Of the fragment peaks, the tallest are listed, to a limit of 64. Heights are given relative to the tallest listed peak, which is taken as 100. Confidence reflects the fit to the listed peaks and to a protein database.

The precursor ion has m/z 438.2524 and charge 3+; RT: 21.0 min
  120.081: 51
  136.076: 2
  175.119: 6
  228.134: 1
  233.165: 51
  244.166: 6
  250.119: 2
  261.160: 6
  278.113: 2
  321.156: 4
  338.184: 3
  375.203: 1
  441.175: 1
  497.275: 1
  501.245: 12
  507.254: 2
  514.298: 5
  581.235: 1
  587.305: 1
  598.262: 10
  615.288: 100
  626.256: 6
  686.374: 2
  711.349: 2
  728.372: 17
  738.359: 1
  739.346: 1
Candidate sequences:
  KTGNILVEVDPK | 0.90
Chemical formula: C58H101N15O19; Theoretical neutral mass: 1311.7398 Da; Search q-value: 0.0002; Protein match: GDP-mannose 4,6-dehydratase (gmd, B2URI9); Protein positions: 293-304; Protein's organism: Akkermansia muciniphila; Order not shown by the fragments: K1-I5, E8-D10, P11-K12
Ions assigned:
  120.081: 51 none
  136.076: 2 none
  175.119: 6 none
  228.134: 1 none
  233.165: 51 none
  244.166: 6 y2
  250.119: 2 none
  261.160: 6 none
  278.113: 2 none
  321.156: 4 none
  338.184: 3 none
  375.203: 1 none
  441.175: 1 none
  497.275: 1 b5-NH3
  501.245: 12 none
  507.254: 2 none
  514.298: 5 b5
  581.235: 1 none
  587.305: 1 y5
  598.262: 10 none
  615.288: 100 none
  626.256: 6 none
  686.374: 2 y6
  711.349: 2 none
  728.372: 17 none
  738.359: 1 none
  739.346: 1 none

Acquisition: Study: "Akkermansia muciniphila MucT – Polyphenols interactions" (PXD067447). The material is from Akkermansia muciniphila ATCC BAA-835. Sample details: strain: MucT (ATCC BAA-835); material: cells; medium: basal medium; treatment: vehicle control; time: 12 h. Protein cleavage by trypsin. Fragment spectra were generated by HCD and measured on Orbitrap Exploris 480.